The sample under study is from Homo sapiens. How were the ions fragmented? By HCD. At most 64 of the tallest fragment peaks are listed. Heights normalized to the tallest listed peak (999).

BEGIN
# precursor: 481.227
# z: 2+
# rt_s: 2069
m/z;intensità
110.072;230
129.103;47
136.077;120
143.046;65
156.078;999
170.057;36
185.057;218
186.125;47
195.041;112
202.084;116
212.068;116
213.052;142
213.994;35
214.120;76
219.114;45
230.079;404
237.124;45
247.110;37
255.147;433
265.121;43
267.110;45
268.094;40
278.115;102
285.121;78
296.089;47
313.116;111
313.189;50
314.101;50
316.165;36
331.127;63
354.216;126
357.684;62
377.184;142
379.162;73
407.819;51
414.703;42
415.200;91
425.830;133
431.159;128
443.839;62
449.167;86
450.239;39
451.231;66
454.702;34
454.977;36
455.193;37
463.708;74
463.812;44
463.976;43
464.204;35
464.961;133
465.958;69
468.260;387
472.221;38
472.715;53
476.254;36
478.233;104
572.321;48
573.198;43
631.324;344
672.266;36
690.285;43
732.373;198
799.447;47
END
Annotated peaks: 156.078 -> y1 +H, 255.147 -> y2 +V, 354.216 -> y3 +V, 468.260 -> y4 +N, 631.324 -> y5 +Y, 316.165 -> y5++, 732.373 -> y6 +T, 230.079 -> b2 +DN, 331.127 -> b3 +T, 451.231 -> y4-NH3, 357.684 -> y6-H2O++, 414.703 -> y7-H2O++, 415.200 -> y7-NH3++, 212.068 -> b2-H2O, 213.052 -> b2-NH3, 313.116 -> b3-H2O, 314.101 -> b3-NH3, 202.084 -> a2, 472.221 -> parent-H2O++, 472.715 -> parent-NH3++, 186.125 -> int NV-CO, 214.120 -> int NV, 237.124 -> int TY-CO, 247.110 -> int TY-H2O, 265.121 -> int TY, 278.115 -> int YN, 313.189 -> int NVV, 377.184 -> int YNV, 379.162 -> int NTY, 476.254 -> int YNVV, 478.233 -> int TYNV, 110.072 -> imm(H), 136.077 -> imm(Y)
Sequence: DNTYNVVH, probability 0.99
Modifications: none
Share of listed intensity explained: 71%
Bond coverage: 6 of 7
Protein match: Dual specificity tyrosine-phosphorylation-regulated kinase 4 (DYRK4, Q9NR20)
Protein positions: 161-168
Protein's organism: Homo sapiens
Precursor neutral mass: 960.439 Da
Order not fixed by the main ion series: D1-N2